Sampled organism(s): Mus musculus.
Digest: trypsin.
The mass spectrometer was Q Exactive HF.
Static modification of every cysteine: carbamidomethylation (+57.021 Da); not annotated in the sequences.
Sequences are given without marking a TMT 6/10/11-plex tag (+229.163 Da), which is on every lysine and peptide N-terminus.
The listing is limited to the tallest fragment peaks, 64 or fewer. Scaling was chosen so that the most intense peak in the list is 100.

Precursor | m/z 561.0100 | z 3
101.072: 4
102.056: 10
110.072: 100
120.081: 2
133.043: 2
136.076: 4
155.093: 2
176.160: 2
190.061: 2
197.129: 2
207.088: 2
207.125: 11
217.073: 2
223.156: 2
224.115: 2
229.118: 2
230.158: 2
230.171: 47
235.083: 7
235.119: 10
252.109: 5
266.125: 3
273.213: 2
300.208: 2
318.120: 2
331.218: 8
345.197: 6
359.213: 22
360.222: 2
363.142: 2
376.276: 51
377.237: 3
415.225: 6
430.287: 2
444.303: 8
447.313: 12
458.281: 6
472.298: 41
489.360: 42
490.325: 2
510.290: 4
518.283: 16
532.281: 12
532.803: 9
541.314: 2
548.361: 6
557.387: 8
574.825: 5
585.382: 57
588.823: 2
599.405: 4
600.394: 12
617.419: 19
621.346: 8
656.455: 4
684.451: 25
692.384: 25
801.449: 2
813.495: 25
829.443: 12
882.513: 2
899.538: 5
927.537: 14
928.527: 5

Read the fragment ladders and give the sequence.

The precursor, m/z 561.0100 with charge state 3+, has neutral mass 1680.008 Da.

The y series is read from the C-terminus and starts from water plus a proton (19.018):
y1 376.276: +357.258 = K(+229.16)
y2 489.360: +113.084 = L/I
y3 617.419: +128.059 = Q
The gap from the last y ion to the whole peptide (MH+) is 1063.60, which corresponds to a gap of unknown composition

Series: b; read from: N-terminus; start: a proton (1.007):
b1 359.213: +358.206 = E with the terminal +229.16
b2 472.298: +113.085 = L/I
b3 585.382: +113.084 = L/I
b4 684.451: +99.069 = V
b5 813.495: +129.044 = E
b6 927.537: +114.042 = N

b 927.537 plus y 617.419 differs from the neutral mass plus two protons by 137.07 = H

So the match is ELLVENHQLK, and its mass works out to 1679.998 Da. Telling L from I takes more than these masses.

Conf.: 0.99
Ions assigned:
101.072,Imm-Q
102.056,Imm-E
110.072,Imm-H
224.115,int(NH-CO)
229.118,int(VE)
230.171,whole tag
252.109,int(NH)
266.125,int(HQ)
331.218,a1
359.213,b1
376.276,y1
444.303,a2
472.298,b2
489.360,y2
532.803,b7++
557.387,a3
585.382,b3
599.405,y3-H2O
600.394,y3-NH3
617.419,y3
656.455,a4
684.451,b4
813.495,b5
899.538,a6
927.537,b6